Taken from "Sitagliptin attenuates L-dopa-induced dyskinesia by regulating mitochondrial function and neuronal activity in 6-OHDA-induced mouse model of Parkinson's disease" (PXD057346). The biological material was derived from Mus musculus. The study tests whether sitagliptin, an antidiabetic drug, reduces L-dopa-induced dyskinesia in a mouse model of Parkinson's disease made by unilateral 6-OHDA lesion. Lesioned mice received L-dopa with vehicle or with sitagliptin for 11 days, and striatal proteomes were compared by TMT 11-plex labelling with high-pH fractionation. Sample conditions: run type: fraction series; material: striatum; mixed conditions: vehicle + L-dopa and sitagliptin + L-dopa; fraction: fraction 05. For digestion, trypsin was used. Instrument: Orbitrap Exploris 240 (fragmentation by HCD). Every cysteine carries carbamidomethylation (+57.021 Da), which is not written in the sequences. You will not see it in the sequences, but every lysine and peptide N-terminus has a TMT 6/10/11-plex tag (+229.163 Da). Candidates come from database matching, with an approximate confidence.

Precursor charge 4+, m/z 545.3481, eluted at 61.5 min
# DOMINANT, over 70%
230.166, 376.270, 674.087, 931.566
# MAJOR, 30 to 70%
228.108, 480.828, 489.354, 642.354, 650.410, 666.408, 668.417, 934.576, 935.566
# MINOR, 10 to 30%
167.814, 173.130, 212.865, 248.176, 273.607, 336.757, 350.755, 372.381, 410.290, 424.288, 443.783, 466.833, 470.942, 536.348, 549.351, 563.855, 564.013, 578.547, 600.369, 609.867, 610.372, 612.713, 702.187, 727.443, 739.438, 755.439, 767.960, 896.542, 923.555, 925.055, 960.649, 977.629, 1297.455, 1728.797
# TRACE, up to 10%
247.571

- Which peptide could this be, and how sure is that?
  #1 LKFLEENKIK: secure, 99%

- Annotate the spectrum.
  cleaved tag at 230.166; b2++ at 350.755; y1 at 376.270; b3++ at 424.288; b4++ at 480.828; y2 at 489.354; b5-H2O++ at 536.348; b8+++ at 564.013; b6++ at 609.867; b6++ 13C at 610.372; y9+++ at 612.713; y7++ at 666.408; b4 at 960.649

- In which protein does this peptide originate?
  Arfaptin-2 (Arfip2, Q8K221), residues 283 to 292.

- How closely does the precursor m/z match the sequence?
  Calc. m/z 545.3563, error -14.9 ppm.